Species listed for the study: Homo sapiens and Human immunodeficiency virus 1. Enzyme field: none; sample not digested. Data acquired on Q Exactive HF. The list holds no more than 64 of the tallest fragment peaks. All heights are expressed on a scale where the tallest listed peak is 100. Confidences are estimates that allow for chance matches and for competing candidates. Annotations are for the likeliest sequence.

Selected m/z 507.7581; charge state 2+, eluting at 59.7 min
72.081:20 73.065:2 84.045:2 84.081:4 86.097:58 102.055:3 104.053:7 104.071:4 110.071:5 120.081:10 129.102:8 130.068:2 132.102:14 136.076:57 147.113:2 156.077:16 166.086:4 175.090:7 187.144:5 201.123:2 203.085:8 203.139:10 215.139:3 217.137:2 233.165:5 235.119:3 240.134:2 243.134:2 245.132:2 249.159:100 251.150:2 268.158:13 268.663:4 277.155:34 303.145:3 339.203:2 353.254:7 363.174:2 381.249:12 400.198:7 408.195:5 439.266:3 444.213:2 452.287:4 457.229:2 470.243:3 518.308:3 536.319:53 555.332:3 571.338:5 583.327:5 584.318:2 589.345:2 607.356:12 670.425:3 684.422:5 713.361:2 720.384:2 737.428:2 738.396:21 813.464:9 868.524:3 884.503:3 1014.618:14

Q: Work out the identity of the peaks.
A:
y1 166.086
y2 303.145
y3 400.198
y5 584.318
y6 713.361
b2 203.085
a2 175.090
Imm-V 72.081
Imm-E-H2O 84.045
Imm-L/I 86.097
Imm-E 102.055
Imm-M 104.053
Imm-H 110.071
Imm-F 120.081

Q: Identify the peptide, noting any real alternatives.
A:
- MAVEIAPHF, almost certain, 99%
Looks chimeric with: YIMAPGLLH, charge 2, m/z 507.78; its peaks: y1 156.077, b2 277.155, b3 408.195, y4 439.266, y5 536.319, y6 607.356, y7 738.396